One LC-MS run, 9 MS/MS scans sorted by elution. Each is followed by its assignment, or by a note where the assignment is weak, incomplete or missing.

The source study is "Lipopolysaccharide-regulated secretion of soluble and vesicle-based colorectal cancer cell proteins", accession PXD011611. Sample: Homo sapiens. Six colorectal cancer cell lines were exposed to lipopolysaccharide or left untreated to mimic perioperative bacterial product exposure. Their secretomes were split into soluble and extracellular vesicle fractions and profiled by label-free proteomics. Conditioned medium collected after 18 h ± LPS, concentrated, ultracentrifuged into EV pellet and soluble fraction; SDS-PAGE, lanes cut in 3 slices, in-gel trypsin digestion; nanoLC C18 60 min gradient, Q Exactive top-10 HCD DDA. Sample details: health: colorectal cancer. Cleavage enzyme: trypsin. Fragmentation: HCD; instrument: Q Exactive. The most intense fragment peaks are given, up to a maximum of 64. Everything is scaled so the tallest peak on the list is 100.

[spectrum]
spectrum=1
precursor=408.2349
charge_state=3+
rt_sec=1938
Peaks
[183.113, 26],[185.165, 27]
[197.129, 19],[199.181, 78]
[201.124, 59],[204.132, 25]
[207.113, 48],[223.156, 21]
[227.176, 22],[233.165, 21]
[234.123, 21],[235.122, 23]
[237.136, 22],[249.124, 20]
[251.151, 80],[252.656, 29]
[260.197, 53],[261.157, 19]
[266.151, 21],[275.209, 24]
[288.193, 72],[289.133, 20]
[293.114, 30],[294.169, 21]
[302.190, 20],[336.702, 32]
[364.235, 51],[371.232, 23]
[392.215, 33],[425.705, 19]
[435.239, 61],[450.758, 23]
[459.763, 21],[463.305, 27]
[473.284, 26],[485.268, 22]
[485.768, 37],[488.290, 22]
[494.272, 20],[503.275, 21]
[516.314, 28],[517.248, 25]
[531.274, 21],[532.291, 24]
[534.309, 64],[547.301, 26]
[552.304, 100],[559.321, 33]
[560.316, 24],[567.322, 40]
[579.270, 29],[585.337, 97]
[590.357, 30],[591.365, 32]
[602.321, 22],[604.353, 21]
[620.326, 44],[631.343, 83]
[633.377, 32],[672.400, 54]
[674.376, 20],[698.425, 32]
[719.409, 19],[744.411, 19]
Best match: HRLPVS[Formyl]LSSAK (low) / HRLPVSLS[Formyl]SAK (very low)
The site of the modification is ambiguous.
Fragment matches (first sequence): 201.124 [y2-NH3+], 204.132 [b3++], 252.656 [b4++], 294.169 [b2+], 302.190 [b5++], 392.215 [y4+], 450.758 [b8-H2O++], 459.763 [b8++], 494.272 [b9-H2O++], 503.275 [b9++], 534.309 [y10-H2O++], 602.321 [y6-H2O+], 620.326 [y6+]

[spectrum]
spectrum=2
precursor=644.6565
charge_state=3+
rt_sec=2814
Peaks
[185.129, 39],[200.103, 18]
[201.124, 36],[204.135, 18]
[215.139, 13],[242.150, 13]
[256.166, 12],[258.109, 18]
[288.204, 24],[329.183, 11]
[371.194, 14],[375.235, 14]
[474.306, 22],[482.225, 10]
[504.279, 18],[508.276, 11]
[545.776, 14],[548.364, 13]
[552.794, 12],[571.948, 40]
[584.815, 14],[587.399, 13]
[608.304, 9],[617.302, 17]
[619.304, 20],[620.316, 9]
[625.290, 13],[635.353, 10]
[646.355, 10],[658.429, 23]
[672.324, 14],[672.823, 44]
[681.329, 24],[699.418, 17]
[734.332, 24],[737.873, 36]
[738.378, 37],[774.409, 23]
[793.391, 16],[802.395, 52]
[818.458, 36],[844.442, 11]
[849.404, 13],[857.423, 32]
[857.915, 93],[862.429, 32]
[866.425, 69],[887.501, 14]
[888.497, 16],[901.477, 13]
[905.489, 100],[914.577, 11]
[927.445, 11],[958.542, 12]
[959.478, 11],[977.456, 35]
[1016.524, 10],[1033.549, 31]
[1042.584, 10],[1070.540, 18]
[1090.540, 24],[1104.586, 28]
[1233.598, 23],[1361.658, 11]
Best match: SIQEIQE[Methyl]LDKDDESLR (fairly high)
Theoretical neutral mass: 1930.9484 Da
Fragment matches: 201.124 [b2+], 242.150 [internal IQ], 258.109 [internal QE], 288.204 [y2+], 329.183 [b3+], 371.194 [internal IQE], 375.235 [y3+], 504.279 [y4+], 545.776 [y9++], 608.304 [y10-H2O++], 617.302 [y10++], 619.304 [y5+], 672.324 [y11-H2O++], 672.823 [y11-NH3++], 681.329 [y11++], 734.332 [y6+], 737.873 [y12++], 738.378 [y12++ M+1], 793.391 [y13-H2O++], 802.395 [y13++], 857.423 [y14-H2O++], 857.915 [y14-NH3++], 862.429 [y7+], 866.425 [y14++], 977.456 [y8+], 1070.540 [b9+], 1090.540 [y9+], 1233.598 [y10+], 1361.658 [y11+]

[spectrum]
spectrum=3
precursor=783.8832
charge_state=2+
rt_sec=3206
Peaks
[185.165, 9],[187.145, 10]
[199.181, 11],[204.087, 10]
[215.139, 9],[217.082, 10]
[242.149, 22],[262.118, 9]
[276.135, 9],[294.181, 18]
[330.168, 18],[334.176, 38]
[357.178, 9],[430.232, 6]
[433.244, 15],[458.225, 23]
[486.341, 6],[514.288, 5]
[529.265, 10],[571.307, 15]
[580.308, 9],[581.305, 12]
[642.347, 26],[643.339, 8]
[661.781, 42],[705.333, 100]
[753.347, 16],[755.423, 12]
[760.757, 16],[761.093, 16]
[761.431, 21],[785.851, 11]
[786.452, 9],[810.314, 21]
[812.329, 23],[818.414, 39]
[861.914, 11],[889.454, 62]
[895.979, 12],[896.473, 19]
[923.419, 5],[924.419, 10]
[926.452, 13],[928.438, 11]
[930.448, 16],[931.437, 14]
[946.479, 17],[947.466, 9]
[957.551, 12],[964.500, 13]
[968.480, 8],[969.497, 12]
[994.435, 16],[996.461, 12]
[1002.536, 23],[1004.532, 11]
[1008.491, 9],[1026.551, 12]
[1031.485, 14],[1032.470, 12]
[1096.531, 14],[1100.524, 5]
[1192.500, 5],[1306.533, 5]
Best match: TDIQIALP[Oxidation]SGC[Carbamidomethyl]YGR (very low)
Fragment matches: 217.082 [b2+], 330.168 [b3+], 430.232 [a4+], 458.225 [b4+], 571.307 [b5+], 642.347 [b6+], 755.423 [b7+], 812.329 [y7+], 996.461 [y9+]

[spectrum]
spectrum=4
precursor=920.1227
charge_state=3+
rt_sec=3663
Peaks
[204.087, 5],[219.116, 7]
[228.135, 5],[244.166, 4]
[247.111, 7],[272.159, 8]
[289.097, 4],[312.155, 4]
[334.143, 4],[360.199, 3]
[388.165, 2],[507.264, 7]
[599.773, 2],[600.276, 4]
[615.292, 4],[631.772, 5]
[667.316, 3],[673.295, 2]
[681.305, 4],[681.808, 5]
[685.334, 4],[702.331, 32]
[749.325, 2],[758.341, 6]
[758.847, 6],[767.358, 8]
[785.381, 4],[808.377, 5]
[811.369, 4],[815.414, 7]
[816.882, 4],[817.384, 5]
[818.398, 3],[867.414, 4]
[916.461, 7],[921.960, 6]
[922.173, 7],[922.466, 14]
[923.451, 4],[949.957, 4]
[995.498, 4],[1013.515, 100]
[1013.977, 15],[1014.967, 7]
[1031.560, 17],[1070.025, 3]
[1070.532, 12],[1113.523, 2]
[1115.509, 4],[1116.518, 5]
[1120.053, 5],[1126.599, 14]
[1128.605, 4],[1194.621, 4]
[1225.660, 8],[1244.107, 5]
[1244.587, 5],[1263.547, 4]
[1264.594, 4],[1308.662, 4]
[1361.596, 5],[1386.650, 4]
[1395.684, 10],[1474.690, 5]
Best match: VATPVDW[Oxidation]KDGDSVM[Oxidation]VLPTIPEEEAK (very low)
Fragment matches: 219.116 [internal VM[Oxidation]-CO], 244.166 [a3+], 247.111 [internal VM[Oxidation]], 272.159 [b3+], 312.155 [internal PVD], 334.143 [internal SVM[Oxidation]], 507.264 [y9++], 702.331 [y6+], 758.341 [b14-H2O++], 758.847 [b14-NH3++], 767.358 [b14++], 785.381 [b7+], 808.377 [b15-NH3++], 815.414 [y7+], 816.882 [b15++], 817.384 [b15++ M+1], 916.461 [y8+], 921.960 [b17++], 923.451 [y17++], 995.498 [y9-H2O+], 1013.515 [y9+], 1126.599 [y10+], 1225.660 [y11+], 1244.107 [y22++], 1386.650 [b13+]

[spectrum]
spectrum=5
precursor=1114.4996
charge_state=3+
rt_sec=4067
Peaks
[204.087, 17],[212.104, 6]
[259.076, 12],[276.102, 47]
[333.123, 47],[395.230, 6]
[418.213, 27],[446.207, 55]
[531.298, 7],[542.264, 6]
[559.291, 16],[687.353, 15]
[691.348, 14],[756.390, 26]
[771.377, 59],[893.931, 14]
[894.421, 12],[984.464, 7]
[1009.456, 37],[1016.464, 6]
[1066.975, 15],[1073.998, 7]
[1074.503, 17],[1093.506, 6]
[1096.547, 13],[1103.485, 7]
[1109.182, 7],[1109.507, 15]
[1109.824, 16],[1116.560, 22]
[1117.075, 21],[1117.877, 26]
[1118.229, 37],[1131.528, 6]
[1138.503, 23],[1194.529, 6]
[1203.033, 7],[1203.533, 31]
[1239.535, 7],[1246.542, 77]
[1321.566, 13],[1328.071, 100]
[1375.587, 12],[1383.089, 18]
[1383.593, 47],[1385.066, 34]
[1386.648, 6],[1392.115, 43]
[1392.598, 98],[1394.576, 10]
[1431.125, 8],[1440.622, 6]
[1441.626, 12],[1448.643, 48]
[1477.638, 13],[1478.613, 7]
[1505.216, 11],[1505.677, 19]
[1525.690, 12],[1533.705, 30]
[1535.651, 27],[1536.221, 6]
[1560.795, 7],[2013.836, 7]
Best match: M[Oxidation]QGLLQYSEE[Methyl]DC[Carbamidomethyl]AFEEEIRPDGYNVYR (fairly high)
Theoretical neutral mass: 3340.4653 Da
Fragment matches: 212.104 [b2-CH4SO+], 259.076 [b2-NH3+], 276.102 [b2+], 333.123 [b3+], 418.213 [a4+], 446.207 [b4+], 531.298 [a5+], 542.264 [b5-NH3+], 559.291 [b5+], 687.353 [b6+], 691.348 [y11++], 771.377 [y6+], 893.931 [y14++], 1009.456 [y16++], 1066.975 [y17++], 1138.503 [y18++], 1203.033 [y19++], 1246.542 [y20++], 1328.071 [y21++], 1383.089 [y22-H2O++], 1383.593 [y22-NH3++], 1392.115 [y22++], 1448.643 [y23++], 1533.705 [y25++]

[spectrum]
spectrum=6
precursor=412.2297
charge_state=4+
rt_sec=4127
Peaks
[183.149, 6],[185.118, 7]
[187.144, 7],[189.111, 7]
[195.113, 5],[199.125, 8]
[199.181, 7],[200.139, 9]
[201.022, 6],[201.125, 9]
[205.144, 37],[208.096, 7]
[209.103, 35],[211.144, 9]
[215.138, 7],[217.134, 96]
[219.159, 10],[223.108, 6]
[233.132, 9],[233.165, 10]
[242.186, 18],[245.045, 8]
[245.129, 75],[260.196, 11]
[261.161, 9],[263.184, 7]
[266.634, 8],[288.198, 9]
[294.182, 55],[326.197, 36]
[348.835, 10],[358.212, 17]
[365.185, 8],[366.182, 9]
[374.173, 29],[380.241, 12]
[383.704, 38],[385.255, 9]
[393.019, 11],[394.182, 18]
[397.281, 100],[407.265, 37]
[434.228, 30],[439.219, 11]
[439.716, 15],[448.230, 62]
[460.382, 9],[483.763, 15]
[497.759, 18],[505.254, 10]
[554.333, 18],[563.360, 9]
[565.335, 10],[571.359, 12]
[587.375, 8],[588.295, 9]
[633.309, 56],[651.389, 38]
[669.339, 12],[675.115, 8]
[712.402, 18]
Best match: HANAKPFEVPFLKF at M+1 (high)
Theoretical neutral mass: 1643.8824 Da
Fragment matches: 209.103 [b2+], 294.182 [y2+], 326.197 [y5++], 358.212 [internal PFL], 374.173 [internal PFE], 383.704 [b7++], 394.182 [b4+], 407.265 [y3+], 439.219 [b8-H2O++], 439.716 [b8-NH3++], 448.230 [b8++], 497.759 [b9++], 505.254 [b5-NH3+], 554.333 [y4+], 651.389 [y5+]

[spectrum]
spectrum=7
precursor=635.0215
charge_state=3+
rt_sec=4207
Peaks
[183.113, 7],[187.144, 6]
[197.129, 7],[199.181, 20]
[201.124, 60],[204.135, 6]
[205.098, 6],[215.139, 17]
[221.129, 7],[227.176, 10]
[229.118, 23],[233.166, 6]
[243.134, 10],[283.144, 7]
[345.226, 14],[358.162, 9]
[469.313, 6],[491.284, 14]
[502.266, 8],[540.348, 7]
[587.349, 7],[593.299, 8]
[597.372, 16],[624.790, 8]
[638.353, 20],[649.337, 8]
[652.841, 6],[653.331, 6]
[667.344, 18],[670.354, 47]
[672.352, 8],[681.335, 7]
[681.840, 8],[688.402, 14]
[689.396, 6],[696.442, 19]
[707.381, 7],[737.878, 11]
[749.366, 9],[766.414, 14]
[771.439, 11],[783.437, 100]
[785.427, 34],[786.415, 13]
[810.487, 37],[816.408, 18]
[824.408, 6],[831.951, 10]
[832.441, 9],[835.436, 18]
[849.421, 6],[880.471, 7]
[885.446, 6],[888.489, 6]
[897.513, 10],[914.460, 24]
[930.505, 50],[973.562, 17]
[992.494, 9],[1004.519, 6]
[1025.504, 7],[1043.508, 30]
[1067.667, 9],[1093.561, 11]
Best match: KQIVAGVNYFLD[Dehydrated]VELGR (low) / KQIVAGVNYFLDVE[Dehydrated]LGR (very low)
The site of the modification is ambiguous.
Fragment matches (first sequence): 345.226 [y3+], 469.313 [b4+], 540.348 [b5+], 597.372 [b6+], 653.331 [y6-NH3+], 670.354 [y6+], 696.442 [b7+], 766.414 [y7-NH3+], 783.437 [y7+], 810.487 [b8+], 930.505 [y8+], 1093.561 [y9+]

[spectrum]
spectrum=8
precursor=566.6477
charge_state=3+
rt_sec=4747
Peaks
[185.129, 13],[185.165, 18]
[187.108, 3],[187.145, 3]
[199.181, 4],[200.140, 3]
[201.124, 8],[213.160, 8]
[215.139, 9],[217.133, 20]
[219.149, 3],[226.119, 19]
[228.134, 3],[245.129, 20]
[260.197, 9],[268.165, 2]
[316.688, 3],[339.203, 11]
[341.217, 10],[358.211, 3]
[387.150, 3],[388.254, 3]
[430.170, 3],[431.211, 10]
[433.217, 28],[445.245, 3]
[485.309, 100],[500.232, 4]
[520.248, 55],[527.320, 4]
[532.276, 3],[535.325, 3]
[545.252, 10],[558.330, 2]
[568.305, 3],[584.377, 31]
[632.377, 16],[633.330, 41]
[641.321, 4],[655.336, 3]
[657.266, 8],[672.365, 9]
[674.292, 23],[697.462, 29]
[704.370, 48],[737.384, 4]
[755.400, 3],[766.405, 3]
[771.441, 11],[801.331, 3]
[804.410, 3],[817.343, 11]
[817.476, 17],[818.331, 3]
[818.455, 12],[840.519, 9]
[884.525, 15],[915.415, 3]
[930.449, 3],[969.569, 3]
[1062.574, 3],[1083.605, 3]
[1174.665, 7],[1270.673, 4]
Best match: ALPFWNEE[Methyl]IVPQIK (fairly high)
Theoretical neutral mass: 1696.9188 Da
Fragment matches: 185.129 [b2+], 260.197 [y2+], 339.203 [internal PQI], 358.211 [internal LPF], 387.150 [internal NEE[Methyl]], 388.254 [y3+], 430.170 [internal WNE], 431.211 [internal PFW], 485.309 [y4+], 500.232 [internal NEE[Methyl]I], 545.252 [internal PFWN], 584.377 [y5+], 674.292 [internal PFWNE], 697.462 [y6+], 840.519 [y7+], 969.569 [y8+], 1083.605 [y9+]

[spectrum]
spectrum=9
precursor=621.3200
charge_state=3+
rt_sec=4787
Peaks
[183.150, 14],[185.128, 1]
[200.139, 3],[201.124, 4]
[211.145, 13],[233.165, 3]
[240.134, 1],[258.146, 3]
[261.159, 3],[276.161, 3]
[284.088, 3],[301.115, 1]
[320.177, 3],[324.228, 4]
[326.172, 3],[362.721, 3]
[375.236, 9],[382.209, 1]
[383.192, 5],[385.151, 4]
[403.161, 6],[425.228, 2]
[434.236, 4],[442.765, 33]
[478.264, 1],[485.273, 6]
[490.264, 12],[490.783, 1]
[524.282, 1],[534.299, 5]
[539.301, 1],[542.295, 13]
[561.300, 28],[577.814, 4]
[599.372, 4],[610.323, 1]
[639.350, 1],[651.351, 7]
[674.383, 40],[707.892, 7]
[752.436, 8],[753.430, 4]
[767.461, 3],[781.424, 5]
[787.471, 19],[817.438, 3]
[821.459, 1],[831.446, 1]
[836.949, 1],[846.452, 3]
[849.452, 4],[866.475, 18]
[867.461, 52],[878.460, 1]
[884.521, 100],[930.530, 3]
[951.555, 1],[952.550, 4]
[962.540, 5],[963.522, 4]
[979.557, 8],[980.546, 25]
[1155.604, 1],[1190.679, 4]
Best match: GNEFLFSHLW[Dioxidation]PLIEK (low)
Fragment matches: 258.146 [y2-H2O+], 284.088 [b3-NH3+], 301.115 [b3+], 534.299 [y8++], 577.814 [y9++], 599.372 [y5+], 651.351 [y10++], 707.892 [y11++], 781.424 [y12++], 836.949 [y13-H2O++], 930.530 [y7+]